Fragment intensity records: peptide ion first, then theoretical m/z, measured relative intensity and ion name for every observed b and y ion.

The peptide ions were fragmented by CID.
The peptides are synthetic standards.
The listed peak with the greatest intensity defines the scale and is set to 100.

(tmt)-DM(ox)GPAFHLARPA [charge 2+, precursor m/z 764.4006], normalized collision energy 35
1185.592; 12 [b_9+] | 1183.604; 35 [y_11+] | 1114.555; 9 [b_8+]
1036.569; 32 [y_10+] | 1001.471; 13 [b_7+] | 979.547; 22 [y_9+]
882.494; 1 [y_8+] | 864.412; 19 [b_6+] | 811.457; 25 [y_7+]
719.877; 88 [b_11++] | 717.344; 13 [b_5+] | 671.350; 100 [b_10++]
664.389; 30 [y_6+] | 646.307; 6 [b_4+] | 593.300; 17 [b_9++]
592.306; 16 [y_11++] | 557.781; 17 [b_8++] | 549.254; 9 [b_3+]
527.330; 14 [y_5+] | 518.788; 3 [y_10++] | 501.239; 23 [b_7++]
492.233; 10 [b_2+] | 414.246; 10 [y_4+] | 345.197; 57 [b_1+]
343.209; 4 [y_3+]

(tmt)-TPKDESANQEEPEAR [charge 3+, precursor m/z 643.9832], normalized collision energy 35
1130.507; 6 [y_10+] | 1072.547; 5 [b_8+] | 1043.475; 8 [y_9+]
972.438; 21 [y_8+] | 958.504; 11 [b_7+] | 887.467; 11 [b_6+]
878.415; 10 [b_14++] | 858.395; 21 [y_7+] | 842.897; 27 [b_13++]
800.435; 14 [b_5+] | 778.375; 2 [b_12++] | 730.337; 100 [y_6+]
687.792; 1 [y_12++] | 671.393; 9 [b_4+] | 665.328; 15 [b_10++]
630.279; 12 [y_11++] | 601.294; 58 [y_5+] | 565.757; 9 [y_10++]
556.366; 6 [b_3+] | 536.777; 17 [b_8++] | 522.241; 6 [y_9++]
486.723; 8 [y_8++] | 479.756; 9 [b_7++] | 472.251; 74 [y_4+]
444.237; 8 [b_6++] | 429.701; 7 [y_7++] | 428.271; 1 [b_2+]
400.721; 13 [b_5++] | 375.199; 3 [y_3+] | 336.200; 7 [b_4++]
331.218; 5 [b_1+] | 246.156; 19 [y_2+] | 236.629; 1 [y_4++]

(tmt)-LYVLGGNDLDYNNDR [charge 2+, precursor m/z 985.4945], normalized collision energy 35
1795.870; 20 [b_14+] | 1680.843; 2 [b_13+] | 1627.735; 22 [y_14+]
1566.800; 3 [b_12+] | 1464.671; 16 [y_13+] | 1452.757; 5 [b_11+]
1365.603; 34 [y_12+] | 1289.694; 70 [b_10+] | 1252.519; 47 [y_11+]
1195.497; 12 [y_10+] | 1174.667; 10 [b_9+] | 1138.476; 5 [y_9+]
1061.583; 49 [b_8+] | 1024.433; 5 [y_8+] | 946.556; 14 [b_7+]
909.406; 52 [y_7+] | 832.513; 7 [b_6+] | 796.322; 6 [y_6+]
775.492; 16 [b_5+] | 718.470; 39 [b_4+] | 683.305; 1 [y_12++]
681.295; 100 [y_5+] | 626.763; 2 [y_11++] | 605.386; 47 [b_3+]
518.232; 4 [y_4+] | 506.318; 40 [b_2+] | 404.189; 2 [y_3+]
343.254; 19 [b_1+]

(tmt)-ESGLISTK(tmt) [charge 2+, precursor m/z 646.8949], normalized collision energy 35
934.577; 97 [y_7+] | 917.514; 31 [b_7+] | 847.545; 37 [y_6+]
816.466; 25 [b_6+] | 790.524; 20 [y_5+] | 729.434; 66 [b_5+]
677.440; 57 [y_4+] | 616.350; 100 [b_4+] | 564.355; 98 [y_3+]
503.266; 22 [b_3+] | 477.323; 29 [y_2+] | 446.245; 21 [b_2+]
424.276; 1 [y_6++] | 395.765; 1 [y_5++] | 376.276; 88 [y_1+]
359.213; 67 [b_1+]

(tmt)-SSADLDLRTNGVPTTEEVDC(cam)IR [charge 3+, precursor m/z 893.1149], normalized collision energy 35
1252.113; 1 [b_21++] | 1219.562; 6 [y_10+] | 1115.555; 14 [b_19++]
1044.523; 11 [y_18++] | 1021.462; 1 [y_8+] | 1008.508; 3 [b_17++]
943.987; 3 [b_16++] | 931.493; 19 [b_7+] | 930.468; 100 [y_16++]
879.465; 3 [b_15++] | 873.926; 3 [y_15++] | 818.409; 52 [b_6+]
791.372; 1 [y_6+] | 778.418; 1 [b_13++] | 729.891; 7 [b_12++]
680.357; 2 [b_11++] | 662.329; 3 [y_5+] | 651.846; 1 [b_10++]
590.298; 11 [b_4+] | 448.234; 9 [y_3+]

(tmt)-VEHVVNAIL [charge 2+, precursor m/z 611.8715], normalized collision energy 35
978.557; 1 [b_7+] | 793.477; 5 [b_5+] | 694.409; 3 [b_4+]
595.340; 2 [b_3+] | 546.324; 52 [b_8++] | 489.782; 100 [b_7++]
454.264; 18 [b_6++] | 397.242; 3 [b_5++] | 347.708; 2 [b_4++]